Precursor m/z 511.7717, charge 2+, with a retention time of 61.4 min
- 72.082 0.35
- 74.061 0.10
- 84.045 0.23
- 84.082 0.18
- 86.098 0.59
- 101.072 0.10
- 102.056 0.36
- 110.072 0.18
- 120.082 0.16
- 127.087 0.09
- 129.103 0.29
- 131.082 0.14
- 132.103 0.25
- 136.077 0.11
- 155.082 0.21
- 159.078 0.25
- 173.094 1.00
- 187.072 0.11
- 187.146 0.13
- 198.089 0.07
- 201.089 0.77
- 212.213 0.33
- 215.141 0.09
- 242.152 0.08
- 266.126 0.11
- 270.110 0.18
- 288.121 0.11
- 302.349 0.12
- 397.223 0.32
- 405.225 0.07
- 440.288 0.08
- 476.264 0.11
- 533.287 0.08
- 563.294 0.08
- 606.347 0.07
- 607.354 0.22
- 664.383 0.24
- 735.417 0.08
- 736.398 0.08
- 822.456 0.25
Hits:
  AESAGPLHQL, probability 0.99
Precursor error: +9.4 ppm
Matched intensity: 68%
Bond coverage: 5 of 9
Measured neutral mass: 1021.529 Da
Fragment ions:
m/z 173.094: a_2
m/z 201.089: b_2
m/z 86.098: imm(L/I)
m/z 102.056: imm(E)
m/z 397.223: y_3
m/z 822.456: y_8
m/z 159.078: int. SA
m/z 132.103: y_1
m/z 664.383: y_6
m/z 84.045: imm(E-18)
m/z 155.082: int. GP
m/z 270.110: b_3-18
m/z 110.072: imm(H)
m/z 131.082: int. SA-28
m/z 266.126: int. HQ
m/z 476.264: int. PLHQ
m/z 288.121: b_3
m/z 101.072: imm(Q)
m/z 127.087: int. GP-28
m/z 242.152: y_2-18
m/z 735.417: y_7
m/z 405.225: int. GPLH

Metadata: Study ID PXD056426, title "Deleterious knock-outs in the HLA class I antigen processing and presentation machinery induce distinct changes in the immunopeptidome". The analysed material came from Homo sapiens. Conditions of this sample: strain: HAP1; material: cultured cells; extract: HLA class I immunopeptides (W6/32 immunoprecipitation). No enzymatic digestion preceded the measurement of these peptides. Fragmentation: HCD; instrument: Q Exactive HF.